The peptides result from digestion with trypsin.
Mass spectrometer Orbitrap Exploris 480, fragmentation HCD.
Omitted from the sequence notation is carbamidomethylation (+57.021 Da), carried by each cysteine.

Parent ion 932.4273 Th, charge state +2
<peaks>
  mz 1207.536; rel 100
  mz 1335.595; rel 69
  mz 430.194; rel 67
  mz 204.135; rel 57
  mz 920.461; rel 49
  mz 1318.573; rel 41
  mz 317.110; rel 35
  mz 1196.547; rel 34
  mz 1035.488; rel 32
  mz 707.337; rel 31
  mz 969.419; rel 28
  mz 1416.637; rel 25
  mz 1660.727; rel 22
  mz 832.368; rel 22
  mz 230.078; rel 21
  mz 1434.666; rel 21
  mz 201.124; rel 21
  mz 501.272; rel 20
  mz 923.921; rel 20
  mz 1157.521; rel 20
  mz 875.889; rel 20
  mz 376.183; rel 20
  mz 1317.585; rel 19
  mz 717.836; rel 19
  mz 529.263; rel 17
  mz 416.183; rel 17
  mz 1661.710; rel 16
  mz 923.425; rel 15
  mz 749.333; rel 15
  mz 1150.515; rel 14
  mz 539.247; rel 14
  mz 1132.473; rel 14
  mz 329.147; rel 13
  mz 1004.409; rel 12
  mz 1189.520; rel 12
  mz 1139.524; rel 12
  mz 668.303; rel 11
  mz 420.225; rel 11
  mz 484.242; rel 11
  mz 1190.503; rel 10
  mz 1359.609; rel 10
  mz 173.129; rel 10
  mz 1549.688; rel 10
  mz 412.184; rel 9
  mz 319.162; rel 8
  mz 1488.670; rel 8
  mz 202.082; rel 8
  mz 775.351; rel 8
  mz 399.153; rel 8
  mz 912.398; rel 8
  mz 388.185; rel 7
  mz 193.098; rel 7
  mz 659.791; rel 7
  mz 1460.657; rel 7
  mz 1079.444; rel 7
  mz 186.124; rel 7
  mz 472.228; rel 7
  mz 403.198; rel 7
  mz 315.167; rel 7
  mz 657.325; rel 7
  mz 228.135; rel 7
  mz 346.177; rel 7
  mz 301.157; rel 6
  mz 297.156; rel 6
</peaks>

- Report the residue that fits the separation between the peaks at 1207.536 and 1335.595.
  The match is glutamine (Q): gap 128.059, residue mass 128.059.

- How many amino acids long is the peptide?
  Peptide length = 18 residues.

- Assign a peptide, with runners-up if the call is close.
  LSNDVQGDDGRPAYGDGK
Probability correct: 99%

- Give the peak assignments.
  {"y2": 204.135, "y3": 319.162, "y4": 376.183, "y5": 539.247, "y7": 707.337, "y9": 920.461, "y10": 1035.488, "y11": 1150.515, "y12": 1207.536, "y13": 1335.595, "y13(2+)": 668.303, "y14": 1434.666, "y14(2+)": 717.836, "y15": 1549.688, "y15(2+)": 775.351, "y16(2+)": 832.368, "y17(2+)": 875.889, "b2": 201.124, "b3": 315.167, "b4": 430.194, "b5": 529.263, "b6": 657.325, "b11": 1157.521, "b14": 1488.670, "b16": 1660.727, "y2-18": 186.124, "y12-18": 1189.520, "y12-17": 1190.503, "y13-18": 1317.585, "y13-17": 1318.573, "y13-17(2+)": 659.791, "b3-18": 297.156, "b4-18": 412.184, "a2": 173.129, "precursor-18(2+)": 923.425, "precursor-17(2+)": 923.921, "SN internal": 202.082, "VQ internal": 228.135, "ND internal": 230.078, "SND internal": 317.110, "NDV internal": 329.147}

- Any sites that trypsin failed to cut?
  It has none.

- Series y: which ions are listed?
  y2, y3, y4, y5, y7, y9, y10, y11, y12, y13, y14, y15, y16 and y17.